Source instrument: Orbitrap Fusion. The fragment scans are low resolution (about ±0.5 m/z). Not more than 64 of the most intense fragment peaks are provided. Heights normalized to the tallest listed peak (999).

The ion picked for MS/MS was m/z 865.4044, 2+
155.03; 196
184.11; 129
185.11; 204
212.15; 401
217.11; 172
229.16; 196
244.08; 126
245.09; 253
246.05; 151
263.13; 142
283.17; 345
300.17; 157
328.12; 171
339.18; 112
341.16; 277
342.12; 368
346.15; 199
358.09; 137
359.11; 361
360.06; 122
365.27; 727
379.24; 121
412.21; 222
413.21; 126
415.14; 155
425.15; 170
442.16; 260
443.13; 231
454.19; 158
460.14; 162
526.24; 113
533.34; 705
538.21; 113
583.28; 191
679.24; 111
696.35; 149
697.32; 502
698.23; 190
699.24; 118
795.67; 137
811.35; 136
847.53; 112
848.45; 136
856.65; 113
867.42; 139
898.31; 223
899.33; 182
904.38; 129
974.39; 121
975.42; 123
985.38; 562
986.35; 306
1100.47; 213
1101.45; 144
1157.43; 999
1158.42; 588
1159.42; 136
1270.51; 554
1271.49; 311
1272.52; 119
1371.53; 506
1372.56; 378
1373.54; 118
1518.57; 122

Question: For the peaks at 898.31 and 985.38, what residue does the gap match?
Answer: The step is 87.07; serine (S) has residue mass 87.03 and matches it.

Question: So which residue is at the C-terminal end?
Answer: R = arginine.

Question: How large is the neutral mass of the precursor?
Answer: 1728.794 Da = 2 × (m/z − 1.00728).

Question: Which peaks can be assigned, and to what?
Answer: a2 (184.11) | y1 (185.11) | b2 (212.15) | b3-H2O (341.16) | b3-NH3 (342.12) | b3 (359.11) | b3 13C (360.06) | y3 (415.14) | b4-H2O (442.16) | b4 (460.14) | y4-NH3 (526.24) | y5-NH3 (583.28) | y6-H2O (679.24) | y6 (697.32) | y6 13C (698.23) | y7 (811.35) | parent-H2O^2 (856.65) | y8 (898.31) | y9 (985.38) | y9 13C (986.35) | y10 (1100.47) | y10 13C (1101.45) | y11 (1157.43) | y11 13C (1158.42) | y12 (1270.51) | y12 13C (1271.49) | y13 (1371.53) | y13 13C (1372.56) | y14 (1518.57)

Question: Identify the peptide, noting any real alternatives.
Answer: NPFTLGDSSNPGQTER[Label:13C(6)15N(4)]
Probability correct: 0.99